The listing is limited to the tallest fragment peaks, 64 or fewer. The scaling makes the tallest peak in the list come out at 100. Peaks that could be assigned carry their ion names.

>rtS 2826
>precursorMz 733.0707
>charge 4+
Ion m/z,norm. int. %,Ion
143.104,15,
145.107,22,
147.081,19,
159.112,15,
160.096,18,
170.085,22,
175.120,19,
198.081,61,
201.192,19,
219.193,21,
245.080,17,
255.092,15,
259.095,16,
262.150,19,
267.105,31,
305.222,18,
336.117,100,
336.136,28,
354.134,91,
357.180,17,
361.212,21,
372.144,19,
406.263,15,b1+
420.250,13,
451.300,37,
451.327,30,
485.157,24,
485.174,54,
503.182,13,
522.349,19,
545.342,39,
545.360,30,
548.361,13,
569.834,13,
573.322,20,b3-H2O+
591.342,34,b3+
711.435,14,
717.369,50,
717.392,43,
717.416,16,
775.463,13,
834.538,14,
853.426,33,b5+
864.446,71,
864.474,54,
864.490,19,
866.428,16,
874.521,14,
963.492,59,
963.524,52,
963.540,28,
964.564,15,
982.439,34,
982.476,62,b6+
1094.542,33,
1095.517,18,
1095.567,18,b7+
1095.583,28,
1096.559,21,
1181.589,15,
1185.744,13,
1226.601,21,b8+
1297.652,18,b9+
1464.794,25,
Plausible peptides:
1) (+304.21)-TANFDELMAAAAAEDGENGDIDEQGA (90%)
Mods: an iTRAQ 8-plex tag on the N-terminus
Elemental formula: C113[13C]7H185N32[15N]O50S
Theoretical neutral mass: 2928.2874 Da
Protein: DNA/RNA-binding protein Alba-like domain-containing protein (Ahy_A07g037378, A0A445CIK1)
Order not shown by the fragments: A2-N3, F4-D5, A10-A26

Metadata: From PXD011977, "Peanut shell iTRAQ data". Sample: Arachis hypogaea. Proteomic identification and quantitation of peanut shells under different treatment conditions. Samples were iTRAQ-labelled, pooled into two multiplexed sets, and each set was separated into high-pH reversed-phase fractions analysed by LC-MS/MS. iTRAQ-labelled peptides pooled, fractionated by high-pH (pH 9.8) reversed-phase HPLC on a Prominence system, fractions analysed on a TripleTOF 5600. Sample details: run type: fraction series; material: shell; extract: high-pH reversed-phase peptide fraction; itraq channels: mixed treatment conditions. Proteins were cut into peptides with trypsin. Spectra were acquired on TripleTOF 5600.